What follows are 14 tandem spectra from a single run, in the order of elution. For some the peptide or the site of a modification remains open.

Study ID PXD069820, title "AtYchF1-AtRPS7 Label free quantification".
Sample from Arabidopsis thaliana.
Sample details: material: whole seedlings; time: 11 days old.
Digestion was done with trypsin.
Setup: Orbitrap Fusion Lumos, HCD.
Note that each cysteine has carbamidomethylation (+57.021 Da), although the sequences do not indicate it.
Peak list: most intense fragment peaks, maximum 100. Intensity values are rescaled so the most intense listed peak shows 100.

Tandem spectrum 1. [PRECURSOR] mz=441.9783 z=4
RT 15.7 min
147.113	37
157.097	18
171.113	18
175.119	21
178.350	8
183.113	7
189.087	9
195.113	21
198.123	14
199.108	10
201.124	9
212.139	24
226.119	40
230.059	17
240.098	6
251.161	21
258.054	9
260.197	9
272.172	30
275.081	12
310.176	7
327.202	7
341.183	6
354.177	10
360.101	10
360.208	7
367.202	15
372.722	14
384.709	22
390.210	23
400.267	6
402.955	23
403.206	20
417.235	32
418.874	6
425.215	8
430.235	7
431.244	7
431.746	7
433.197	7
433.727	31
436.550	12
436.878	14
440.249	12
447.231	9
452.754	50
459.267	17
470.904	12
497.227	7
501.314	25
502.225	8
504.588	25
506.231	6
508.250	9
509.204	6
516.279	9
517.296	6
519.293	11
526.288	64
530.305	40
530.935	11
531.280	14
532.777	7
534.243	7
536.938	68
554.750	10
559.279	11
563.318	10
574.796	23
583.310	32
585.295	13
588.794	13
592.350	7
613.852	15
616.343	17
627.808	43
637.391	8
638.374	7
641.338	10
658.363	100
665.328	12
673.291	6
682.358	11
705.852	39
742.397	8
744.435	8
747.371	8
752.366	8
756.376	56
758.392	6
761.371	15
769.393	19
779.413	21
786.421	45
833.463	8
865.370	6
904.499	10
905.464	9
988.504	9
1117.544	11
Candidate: (carb)-IPTGVHEEDKDTKPR - 80% / anything else - 20%
Interpreted peaks: 157.097: b1, 175.119: y1, 251.161: y4++, 272.172: y2, 327.202: a3, 372.722: y6++, 400.267: y3, 402.955: y14++++, 403.206: y14++++ M+1, 418.874: y10+++, 430.235: y7++, 470.904: y12+++, 501.314: y4, 502.225: b9-H2O++, 504.588: y13+++, 530.935: b14+++, 536.938: y14+++, 559.279: y9++, 616.343: y5, 627.808: y10++, 705.852: y12++, 744.435: y6, 747.371: b13++, 756.376: y13++, 988.504: y8, 1117.544: y9

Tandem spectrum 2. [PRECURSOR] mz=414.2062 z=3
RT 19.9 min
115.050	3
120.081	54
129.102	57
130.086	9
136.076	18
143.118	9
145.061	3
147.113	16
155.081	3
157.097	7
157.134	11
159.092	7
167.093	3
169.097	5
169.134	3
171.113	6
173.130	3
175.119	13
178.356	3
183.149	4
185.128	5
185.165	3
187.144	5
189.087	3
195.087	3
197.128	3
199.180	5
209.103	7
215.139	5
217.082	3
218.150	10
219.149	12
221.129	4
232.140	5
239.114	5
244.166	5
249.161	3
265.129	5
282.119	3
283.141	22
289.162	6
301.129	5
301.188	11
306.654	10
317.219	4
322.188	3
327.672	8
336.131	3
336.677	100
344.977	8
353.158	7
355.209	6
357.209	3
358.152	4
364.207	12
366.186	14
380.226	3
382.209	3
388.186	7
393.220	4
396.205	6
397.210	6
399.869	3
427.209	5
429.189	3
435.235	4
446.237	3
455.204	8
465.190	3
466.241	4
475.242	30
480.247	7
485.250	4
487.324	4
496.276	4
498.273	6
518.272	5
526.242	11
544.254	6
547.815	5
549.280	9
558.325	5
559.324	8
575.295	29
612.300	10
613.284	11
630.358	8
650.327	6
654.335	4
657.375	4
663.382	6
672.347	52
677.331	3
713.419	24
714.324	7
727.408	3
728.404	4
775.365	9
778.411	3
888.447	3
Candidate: (carb)-THAIYHWNR - 85% / anything else - 15%
Interpreted peaks: 136.076: immonium Y, 145.061: b1, 159.092: immonium W, 175.119: y1, 282.119: b2, 289.162: y2, 306.654: y4++, 353.158: b3, 366.186: y8+++, 388.186: y5++, 466.241: b4, 475.242: y3, 480.247: y7++, 612.300: y4, 775.365: y5, 888.447: y6

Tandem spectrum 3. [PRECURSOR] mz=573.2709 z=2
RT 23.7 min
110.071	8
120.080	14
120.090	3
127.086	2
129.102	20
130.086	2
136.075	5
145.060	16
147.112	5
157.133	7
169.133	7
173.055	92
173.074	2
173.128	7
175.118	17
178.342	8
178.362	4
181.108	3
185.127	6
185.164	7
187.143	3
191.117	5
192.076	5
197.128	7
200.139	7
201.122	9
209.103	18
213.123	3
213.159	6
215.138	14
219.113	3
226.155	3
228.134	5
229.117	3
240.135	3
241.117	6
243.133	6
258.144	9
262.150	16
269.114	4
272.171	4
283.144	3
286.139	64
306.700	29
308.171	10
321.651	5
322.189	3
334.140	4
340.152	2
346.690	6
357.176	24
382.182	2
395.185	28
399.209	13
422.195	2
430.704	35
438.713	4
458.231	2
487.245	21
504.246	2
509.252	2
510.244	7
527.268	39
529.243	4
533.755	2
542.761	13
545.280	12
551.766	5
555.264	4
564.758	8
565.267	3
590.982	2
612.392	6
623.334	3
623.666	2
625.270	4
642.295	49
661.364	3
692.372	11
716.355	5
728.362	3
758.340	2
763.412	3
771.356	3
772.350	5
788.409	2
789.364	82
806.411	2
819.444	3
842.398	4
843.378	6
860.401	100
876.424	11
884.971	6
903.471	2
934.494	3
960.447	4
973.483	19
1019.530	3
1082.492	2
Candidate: (carb)-EIAFDQHSR - 90%
Interpreted peaks: 110.071: immonium H, 120.080: immonium F, 145.060: a1, 157.133: int. IA-CO, 173.055: b1, 175.118: y1, 185.127: int. IA, 191.117: int. AF-CO, 219.113: int. AF, 258.144: a2, 262.150: y2, 286.139: b2, 321.651: y5++, 334.140: int. AFD, 357.176: b3, 382.182: y3-NH3, 395.185: y6++, 399.209: y3, 430.704: y7++, 487.245: y8++, 504.246: b4, 509.252: y4-H2O, 510.244: y4-NH3, 527.268: y4, 564.758: p-NH3++, 625.270: y5-NH3, 642.295: y5, 771.356: y6-H2O, 789.364: y6, 843.378: y7-NH3, 860.401: y7, 973.483: y8

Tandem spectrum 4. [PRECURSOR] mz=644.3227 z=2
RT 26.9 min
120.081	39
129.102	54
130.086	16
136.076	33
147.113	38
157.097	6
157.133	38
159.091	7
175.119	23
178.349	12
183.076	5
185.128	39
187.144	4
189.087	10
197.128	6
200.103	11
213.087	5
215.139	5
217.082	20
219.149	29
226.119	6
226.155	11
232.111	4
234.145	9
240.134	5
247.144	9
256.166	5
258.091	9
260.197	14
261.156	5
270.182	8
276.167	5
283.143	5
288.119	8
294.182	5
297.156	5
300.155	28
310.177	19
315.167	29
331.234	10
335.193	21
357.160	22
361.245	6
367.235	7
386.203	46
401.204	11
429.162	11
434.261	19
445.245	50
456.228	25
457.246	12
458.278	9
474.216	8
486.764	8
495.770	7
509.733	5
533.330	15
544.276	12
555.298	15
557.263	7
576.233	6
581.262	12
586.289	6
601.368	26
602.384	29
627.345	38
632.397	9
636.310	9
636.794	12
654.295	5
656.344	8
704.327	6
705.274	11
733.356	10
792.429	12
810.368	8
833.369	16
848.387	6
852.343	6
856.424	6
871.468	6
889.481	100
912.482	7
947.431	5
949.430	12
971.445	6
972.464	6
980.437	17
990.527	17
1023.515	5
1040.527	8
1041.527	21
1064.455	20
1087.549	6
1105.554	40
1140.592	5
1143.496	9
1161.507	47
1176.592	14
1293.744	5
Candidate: (carb)-LIAHGEAEYNK - 35% / anything else - 65%
Interpreted peaks: 129.102: a1, 130.086: y1-NH3, 136.076: immonium Y, 147.113: y1, 157.097: b1, 261.156: y2, 270.182: b2, 474.216: y8++, 509.733: y9++, 557.263: y10-H2O++, 810.368: y7, 947.431: y8

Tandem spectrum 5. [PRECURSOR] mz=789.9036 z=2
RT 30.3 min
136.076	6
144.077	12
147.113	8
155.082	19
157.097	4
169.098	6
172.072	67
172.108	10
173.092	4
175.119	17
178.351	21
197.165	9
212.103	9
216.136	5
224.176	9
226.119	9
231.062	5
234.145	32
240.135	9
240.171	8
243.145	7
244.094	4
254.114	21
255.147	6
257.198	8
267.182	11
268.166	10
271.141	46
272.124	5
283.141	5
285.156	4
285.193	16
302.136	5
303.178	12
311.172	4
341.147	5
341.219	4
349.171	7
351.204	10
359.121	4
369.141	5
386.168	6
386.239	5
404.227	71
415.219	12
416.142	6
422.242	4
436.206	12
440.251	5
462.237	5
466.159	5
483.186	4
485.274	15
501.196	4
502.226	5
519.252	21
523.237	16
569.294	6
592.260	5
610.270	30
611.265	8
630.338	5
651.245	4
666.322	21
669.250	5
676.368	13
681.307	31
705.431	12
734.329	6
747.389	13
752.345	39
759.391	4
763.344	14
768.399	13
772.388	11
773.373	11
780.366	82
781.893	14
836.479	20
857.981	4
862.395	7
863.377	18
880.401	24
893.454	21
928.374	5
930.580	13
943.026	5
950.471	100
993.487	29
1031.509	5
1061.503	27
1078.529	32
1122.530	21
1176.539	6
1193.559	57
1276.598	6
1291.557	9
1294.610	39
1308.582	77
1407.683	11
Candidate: (carb)-KITAELQAASSSDSK - 75% / K(carb)ITAELQAASSSDSK - 15%
Interpreted peaks, assuming the first: 147.113: y1, 172.108: b1, 216.136: y2-H2O, 234.145: y2, 257.198: a2, 267.182: b2-H2O, 268.166: b2-NH3, 271.141: int. QAA, 285.193: b2, 302.136: int. TAE, 349.171: y3, 386.239: b3, 415.219: int. ITAE, 436.206: y4, 440.251: b4-NH3, 485.274: b9++, 523.237: y5, 569.294: b5-NH3, 592.260: y6-H2O, 610.270: y6, 681.307: y7, 734.329: y8-H2O, 752.345: y8, 862.395: y9-H2O, 863.377: y9-NH3, 880.401: y9, 993.487: y10, 1122.530: y11, 1176.539: y12-NH3, 1193.559: y12, 1276.598: y13-H2O, 1294.610: y13

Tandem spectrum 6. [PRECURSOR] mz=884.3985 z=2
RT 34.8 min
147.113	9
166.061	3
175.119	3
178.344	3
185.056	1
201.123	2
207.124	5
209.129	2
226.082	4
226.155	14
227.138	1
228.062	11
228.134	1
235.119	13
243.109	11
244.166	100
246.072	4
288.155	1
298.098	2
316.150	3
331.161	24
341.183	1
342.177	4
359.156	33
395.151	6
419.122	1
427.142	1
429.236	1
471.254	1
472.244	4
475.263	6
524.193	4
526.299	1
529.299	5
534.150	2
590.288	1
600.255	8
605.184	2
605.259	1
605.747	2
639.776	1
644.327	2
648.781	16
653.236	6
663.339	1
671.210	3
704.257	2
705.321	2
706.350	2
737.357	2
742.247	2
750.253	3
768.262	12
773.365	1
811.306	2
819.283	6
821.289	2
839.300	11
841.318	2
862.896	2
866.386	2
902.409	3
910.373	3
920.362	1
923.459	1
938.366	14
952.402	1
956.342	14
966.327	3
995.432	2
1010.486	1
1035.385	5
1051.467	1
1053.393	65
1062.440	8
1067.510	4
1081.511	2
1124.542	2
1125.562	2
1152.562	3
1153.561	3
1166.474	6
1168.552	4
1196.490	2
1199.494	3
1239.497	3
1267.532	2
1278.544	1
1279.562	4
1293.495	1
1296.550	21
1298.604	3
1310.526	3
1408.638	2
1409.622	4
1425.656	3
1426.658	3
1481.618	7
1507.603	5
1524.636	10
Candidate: (carb)-SDILPHCEEDAVDPK - 85% / anything else - 15%
Interpreted peaks: 147.113: y1, 207.124: int. PH-CO, 226.155: y2-H2O, 227.138: y2-NH3, 228.062: b2-H2O, 235.119: int. PH, 244.166: y2, 246.072: b2, 298.098: int. HC, 331.161: a3, 341.183: y3-H2O, 359.156: b3, 395.151: int. PHC, 419.122: int. CEE, 427.142: int. HCE, 472.244: b4, 524.193: int. PHCE, 529.299: y5, 534.150: int. CEED, 600.255: y10++, 639.776: y11-H2O++, 644.327: y6, 648.781: y11++, 653.236: int. PHCEE, 705.321: y12++, 706.350: b6, 768.262: int. PHCEED, 773.365: y7, 866.386: b7, 902.409: y8, 995.432: b8, 1062.440: y9, 1199.494: y10, 1239.497: b10, 1278.544: y11-H2O, 1296.550: y11, 1310.526: b11, 1409.622: b12, 1524.636: b13

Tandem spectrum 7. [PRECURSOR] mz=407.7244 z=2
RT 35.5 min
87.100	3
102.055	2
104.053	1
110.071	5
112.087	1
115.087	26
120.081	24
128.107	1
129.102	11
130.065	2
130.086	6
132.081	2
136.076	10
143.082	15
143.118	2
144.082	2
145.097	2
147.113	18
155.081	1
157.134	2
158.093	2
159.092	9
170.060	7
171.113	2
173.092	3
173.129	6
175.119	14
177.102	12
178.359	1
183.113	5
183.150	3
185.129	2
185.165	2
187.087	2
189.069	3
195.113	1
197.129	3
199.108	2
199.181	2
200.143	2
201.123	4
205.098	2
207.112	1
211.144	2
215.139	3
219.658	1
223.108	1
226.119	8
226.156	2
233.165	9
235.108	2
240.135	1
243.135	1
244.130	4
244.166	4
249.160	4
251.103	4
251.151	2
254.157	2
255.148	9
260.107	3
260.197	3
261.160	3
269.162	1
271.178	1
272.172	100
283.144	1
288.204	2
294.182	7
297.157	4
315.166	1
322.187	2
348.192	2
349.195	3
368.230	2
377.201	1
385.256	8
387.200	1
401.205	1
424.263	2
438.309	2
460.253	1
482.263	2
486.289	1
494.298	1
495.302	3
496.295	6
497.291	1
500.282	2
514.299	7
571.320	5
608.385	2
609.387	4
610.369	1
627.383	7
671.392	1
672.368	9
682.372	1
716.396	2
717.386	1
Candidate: (carb)-VTALDPR - 90%
Interpreted peaks: 112.087: immonium R-NH3, 115.087: a1, 143.082: b1, 145.097: int. TA-CO, 155.081: int. TA-H2O, 157.134: int. AL-CO, 158.093: y1-NH3, 173.092: int. TA, 175.119: y1, 185.129: int. AL, 226.119: b2-H2O, 244.130: b2, 255.148: y2-NH3, 272.172: y2, 297.157: b3-H2O, 315.166: b3, 387.200: y3, 401.205: int. TALD, 500.282: y4, 571.320: y5, 672.368: y6

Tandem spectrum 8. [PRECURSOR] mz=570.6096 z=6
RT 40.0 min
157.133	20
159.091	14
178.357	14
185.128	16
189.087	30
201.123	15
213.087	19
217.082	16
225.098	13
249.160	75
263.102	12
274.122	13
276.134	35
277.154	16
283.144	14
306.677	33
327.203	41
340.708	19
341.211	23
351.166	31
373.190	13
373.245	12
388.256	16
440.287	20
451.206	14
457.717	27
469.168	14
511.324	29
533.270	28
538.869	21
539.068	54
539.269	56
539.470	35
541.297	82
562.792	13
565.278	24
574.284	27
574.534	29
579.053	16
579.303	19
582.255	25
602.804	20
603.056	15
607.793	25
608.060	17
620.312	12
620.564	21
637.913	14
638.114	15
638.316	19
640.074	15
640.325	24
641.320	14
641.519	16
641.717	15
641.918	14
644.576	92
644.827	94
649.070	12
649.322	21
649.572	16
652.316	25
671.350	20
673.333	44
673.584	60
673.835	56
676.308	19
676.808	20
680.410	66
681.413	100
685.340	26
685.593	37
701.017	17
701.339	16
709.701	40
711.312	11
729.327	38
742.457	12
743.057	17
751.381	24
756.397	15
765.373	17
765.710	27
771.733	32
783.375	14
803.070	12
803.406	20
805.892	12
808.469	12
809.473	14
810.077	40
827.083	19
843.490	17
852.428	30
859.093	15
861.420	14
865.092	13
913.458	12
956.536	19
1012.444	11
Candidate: SEN(deam)HLFPDAIGHHIQGVTIHDGEWDSHGAIK - 85% / anything else - 15%
Interpreted peaks: 159.091: immonium W, 189.087: a2, 217.082: b2, 306.677: y6++, 388.256: y4, 451.206: y12+++, 469.168: b4, 582.255: b5, 652.316: b18+++, 676.308: y12++, 676.808: y12++ M+1, 711.312: b6-H2O, 729.327: b6, 765.373: y21+++, 765.710: y21+++ M+1, 783.375: y14++, 803.070: y22+++, 803.406: y22+++ M+1, 861.420: y16++, 865.092: y24+++, 913.458: y8, 1012.444: b9

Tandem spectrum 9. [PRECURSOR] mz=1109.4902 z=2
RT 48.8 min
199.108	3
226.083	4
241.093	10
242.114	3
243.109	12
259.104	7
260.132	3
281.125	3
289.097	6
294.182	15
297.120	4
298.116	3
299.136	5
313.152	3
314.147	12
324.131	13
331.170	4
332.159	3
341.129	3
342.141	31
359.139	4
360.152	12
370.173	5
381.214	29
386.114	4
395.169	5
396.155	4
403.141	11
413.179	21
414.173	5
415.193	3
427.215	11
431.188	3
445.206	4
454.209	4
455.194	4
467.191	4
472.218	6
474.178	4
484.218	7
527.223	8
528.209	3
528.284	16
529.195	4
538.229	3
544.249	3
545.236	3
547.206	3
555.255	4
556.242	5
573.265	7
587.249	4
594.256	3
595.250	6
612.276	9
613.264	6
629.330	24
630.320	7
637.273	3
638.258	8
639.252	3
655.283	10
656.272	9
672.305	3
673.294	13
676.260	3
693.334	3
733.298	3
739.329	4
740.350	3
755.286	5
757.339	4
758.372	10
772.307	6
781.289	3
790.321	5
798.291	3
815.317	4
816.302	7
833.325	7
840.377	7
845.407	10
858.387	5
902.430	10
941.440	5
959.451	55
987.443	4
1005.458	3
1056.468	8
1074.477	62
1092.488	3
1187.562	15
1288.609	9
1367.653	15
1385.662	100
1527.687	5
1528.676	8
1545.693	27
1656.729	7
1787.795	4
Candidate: (carb)-GTGTANQCPTIDGGSETFSFK - 70% / anything else - 30%
Interpreted peaks: 199.108: int. PT, 241.093: b3-H2O, 243.109: int. NQ, 259.104: b3, 289.097: int. QC, 294.182: y2, 314.147: int. ANQ, 332.159: a4, 341.129: int. CPT-H2O, 342.141: b4-H2O, 359.139: int. CPT, 360.152: b4, 381.214: y3, 403.141: int. NQC, 413.179: b5-H2O, 415.193: int. TANQ, 431.188: b5, 474.178: int. ANQC, 527.223: b6-H2O, 528.209: b6-NH3, 528.284: y4, 545.236: b6, 629.330: y5, 655.283: b7-H2O, 673.294: b7, 693.334: y13++, 758.372: y6, 815.317: b8-H2O, 816.302: b8-NH3, 833.325: b8, 845.407: y7, 902.430: y8, 941.440: y9-H2O, 959.451: y9, 1056.468: y10-H2O, 1074.477: y10, 1187.562: y11, 1288.609: y12, 1367.653: y13-H2O, 1385.662: y13, 1527.687: y14-H2O, 1528.676: y14-NH3, 1545.693: y14, 1656.729: y15-NH3, 1787.795: y16

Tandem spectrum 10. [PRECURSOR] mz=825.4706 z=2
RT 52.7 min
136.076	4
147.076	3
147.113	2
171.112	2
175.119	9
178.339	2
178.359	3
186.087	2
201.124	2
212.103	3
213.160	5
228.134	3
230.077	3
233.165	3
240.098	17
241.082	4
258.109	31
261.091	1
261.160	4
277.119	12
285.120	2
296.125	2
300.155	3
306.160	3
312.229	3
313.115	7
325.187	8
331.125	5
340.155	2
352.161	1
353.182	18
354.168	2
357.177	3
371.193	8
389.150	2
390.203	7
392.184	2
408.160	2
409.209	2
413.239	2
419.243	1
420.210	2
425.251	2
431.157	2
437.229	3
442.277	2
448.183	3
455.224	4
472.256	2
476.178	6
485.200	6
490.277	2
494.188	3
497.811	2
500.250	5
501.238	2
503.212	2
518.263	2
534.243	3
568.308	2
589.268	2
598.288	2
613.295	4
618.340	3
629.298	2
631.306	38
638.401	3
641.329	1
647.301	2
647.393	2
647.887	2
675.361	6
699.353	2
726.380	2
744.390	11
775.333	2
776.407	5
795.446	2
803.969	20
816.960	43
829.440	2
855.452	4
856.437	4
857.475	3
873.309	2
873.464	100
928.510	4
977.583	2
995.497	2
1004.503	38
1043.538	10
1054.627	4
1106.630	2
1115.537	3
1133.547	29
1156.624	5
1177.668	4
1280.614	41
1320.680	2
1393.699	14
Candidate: (carb)-AIEVAETVRPVPGLR - 40% / anything else - 60%
Interpreted peaks: 175.119: y1, 228.134: b2, 357.177: b3, 425.251: y4-NH3, 442.277: y4, 497.811: y9++, 638.401: y6, 816.960: p-NH3++, 856.437: b8, 977.583: y9-NH3, 1106.630: y10-NH3, 1177.668: y11-NH3

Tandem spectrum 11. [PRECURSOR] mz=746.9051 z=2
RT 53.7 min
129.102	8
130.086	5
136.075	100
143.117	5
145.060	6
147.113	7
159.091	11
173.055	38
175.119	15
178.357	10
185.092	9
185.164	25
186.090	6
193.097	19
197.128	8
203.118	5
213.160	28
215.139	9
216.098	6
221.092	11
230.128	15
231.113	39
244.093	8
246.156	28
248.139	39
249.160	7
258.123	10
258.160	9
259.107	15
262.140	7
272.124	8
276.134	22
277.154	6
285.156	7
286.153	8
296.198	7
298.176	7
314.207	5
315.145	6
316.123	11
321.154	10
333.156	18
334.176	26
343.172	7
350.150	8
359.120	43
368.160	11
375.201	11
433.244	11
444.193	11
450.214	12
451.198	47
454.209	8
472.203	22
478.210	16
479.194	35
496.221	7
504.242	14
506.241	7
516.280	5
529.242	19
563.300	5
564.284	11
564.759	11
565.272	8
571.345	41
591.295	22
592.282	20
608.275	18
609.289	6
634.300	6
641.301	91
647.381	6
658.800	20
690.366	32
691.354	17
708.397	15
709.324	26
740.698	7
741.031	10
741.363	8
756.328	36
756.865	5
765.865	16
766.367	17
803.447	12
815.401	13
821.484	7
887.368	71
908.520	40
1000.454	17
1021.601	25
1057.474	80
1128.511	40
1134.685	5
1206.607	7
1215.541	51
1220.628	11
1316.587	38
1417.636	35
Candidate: (carb)-EADLISLHPVLDK - 40% / anything else - 60%
Interpreted peaks: 129.102: y1-H2O, 130.086: y1-NH3, 145.060: a1, 147.113: y1, 173.055: b1, 216.098: a2, 244.093: b2, 262.140: y2, 359.120: b3, 472.203: b4, 571.345: y5, 708.397: y6, 821.484: y7, 908.520: y8, 1021.601: y9, 1134.685: y10

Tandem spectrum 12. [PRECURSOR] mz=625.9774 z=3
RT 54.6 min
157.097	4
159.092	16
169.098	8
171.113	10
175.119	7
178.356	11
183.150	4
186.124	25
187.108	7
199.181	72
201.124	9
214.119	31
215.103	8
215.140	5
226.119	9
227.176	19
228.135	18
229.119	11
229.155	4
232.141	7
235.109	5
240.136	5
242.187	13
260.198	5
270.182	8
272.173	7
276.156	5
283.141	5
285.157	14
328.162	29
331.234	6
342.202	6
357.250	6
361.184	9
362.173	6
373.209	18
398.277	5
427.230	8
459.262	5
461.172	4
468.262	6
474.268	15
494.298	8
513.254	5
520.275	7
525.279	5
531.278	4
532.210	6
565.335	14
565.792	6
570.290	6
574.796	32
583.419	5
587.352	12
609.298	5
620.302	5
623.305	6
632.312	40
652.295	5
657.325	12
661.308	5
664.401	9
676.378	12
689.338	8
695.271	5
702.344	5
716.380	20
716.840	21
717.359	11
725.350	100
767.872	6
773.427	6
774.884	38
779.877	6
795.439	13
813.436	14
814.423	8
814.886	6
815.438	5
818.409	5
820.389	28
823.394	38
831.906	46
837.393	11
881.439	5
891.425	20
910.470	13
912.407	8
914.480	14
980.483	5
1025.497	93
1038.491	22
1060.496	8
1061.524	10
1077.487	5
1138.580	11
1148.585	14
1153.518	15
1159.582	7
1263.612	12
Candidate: (carb)-GLNVWDSFTHRFPEK - 75% / anything else - 25%
Interpreted peaks: 159.092: immonium W, 186.124: a2, 187.108: y3++, 214.119: b2, 228.135: int. LN, 235.109: int. SF, 276.156: y2, 328.162: b3, 373.209: y3, 427.230: b4, 520.275: y4, 531.278: y8++, 565.792: y9-H2O++, 574.796: y9++, 620.302: p-NH3+++, 623.305: y10-H2O++, 632.312: y10++, 676.378: y5, 716.840: y11-NH3++, 725.350: y11++, 774.884: y12++, 813.436: y6, 823.394: y13-NH3++, 831.906: y13++, 914.480: y7, 1148.585: y9, 1263.612: y10

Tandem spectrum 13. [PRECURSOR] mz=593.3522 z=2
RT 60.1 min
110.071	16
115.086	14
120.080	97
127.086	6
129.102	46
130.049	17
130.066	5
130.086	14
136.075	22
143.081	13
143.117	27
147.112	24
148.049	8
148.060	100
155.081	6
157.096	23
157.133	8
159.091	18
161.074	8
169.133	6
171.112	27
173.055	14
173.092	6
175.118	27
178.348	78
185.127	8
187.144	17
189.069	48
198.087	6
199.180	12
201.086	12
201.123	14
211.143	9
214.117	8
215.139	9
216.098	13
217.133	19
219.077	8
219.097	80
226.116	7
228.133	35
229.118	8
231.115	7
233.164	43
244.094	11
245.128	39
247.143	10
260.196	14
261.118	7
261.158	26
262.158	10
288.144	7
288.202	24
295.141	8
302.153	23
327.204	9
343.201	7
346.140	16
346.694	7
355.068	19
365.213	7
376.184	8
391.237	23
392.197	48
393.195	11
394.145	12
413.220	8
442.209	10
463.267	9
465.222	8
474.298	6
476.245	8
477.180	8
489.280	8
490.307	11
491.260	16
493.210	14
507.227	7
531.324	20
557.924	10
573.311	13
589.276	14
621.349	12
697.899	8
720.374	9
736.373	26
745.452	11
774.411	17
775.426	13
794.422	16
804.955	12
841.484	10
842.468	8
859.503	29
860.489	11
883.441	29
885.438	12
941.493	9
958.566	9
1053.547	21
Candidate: (carb)-LAVNTIGSLVR - 40% / anything else - 60%
Interpreted peaks: 129.102: a1, 157.096: b1, 175.118: y1, 228.133: b2, 327.204: b3, 474.298: y4, 531.324: y5, 745.452: y7, 841.484: y8-H2O, 842.468: y8-NH3, 859.503: y8, 958.566: y9

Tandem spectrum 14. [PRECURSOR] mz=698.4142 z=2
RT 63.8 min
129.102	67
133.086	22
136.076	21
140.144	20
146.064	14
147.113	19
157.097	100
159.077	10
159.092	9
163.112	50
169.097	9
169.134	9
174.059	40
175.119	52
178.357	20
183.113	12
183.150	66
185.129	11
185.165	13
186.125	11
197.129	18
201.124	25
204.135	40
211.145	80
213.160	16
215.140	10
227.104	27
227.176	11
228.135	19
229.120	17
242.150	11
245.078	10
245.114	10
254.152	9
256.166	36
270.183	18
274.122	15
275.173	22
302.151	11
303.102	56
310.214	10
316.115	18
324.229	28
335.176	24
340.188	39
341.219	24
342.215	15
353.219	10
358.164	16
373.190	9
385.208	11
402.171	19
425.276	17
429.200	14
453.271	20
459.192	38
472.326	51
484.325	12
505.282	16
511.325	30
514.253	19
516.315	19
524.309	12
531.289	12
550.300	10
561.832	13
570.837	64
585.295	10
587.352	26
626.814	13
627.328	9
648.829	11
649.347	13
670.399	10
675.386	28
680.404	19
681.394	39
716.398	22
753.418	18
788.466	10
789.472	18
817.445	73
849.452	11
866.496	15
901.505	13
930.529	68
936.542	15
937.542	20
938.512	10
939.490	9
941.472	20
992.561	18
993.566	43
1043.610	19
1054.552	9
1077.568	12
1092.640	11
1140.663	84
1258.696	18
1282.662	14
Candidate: (carb)-LVPLLTEAGAIAGK - 85% / anything else - 15%
Interpreted peaks: 129.102: a1, 147.113: y1, 157.097: b1, 186.125: y2-H2O, 204.135: y2, 242.150: int. GAI, 256.166: b2, 275.173: y3, 310.214: int. VPL, 324.229: int. PLL, 353.219: b3, 425.276: int. PLLT, 516.315: y6, 561.832: y12-H2O++, 570.837: y12++, 587.352: y7, 716.398: y8, 817.445: y9, 930.529: y10, 937.542: b9, 1043.610: y11, 1140.663: y12